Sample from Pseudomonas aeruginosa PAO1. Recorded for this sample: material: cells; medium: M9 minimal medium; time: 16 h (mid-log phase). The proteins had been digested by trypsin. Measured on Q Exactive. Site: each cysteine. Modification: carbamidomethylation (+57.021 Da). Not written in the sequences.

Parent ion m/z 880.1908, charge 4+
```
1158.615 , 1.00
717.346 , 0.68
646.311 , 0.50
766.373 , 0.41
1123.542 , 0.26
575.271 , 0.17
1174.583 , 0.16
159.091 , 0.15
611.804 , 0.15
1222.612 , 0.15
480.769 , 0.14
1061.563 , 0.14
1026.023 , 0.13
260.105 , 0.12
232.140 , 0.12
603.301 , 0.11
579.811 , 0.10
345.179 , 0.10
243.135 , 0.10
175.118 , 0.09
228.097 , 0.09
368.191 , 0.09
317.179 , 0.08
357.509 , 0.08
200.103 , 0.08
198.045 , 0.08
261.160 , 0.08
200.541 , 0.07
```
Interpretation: SGTVIEPWLTDQWYVSTKPLAEDAIAAVEDGR, probability 0.60; else something else, probability 0.40
Fragment matches:
| m/z | ion |
|---|---|
| 717.346 | y7 |
| 646.311 | y6 |
| 575.271 | y5 |
| 159.091 | imm. W |
| 232.140 | y2 |
| 345.179 | b4 |
| 175.118 | y1 |
| 228.097 | b3-H2O |
| 317.179 | a4 |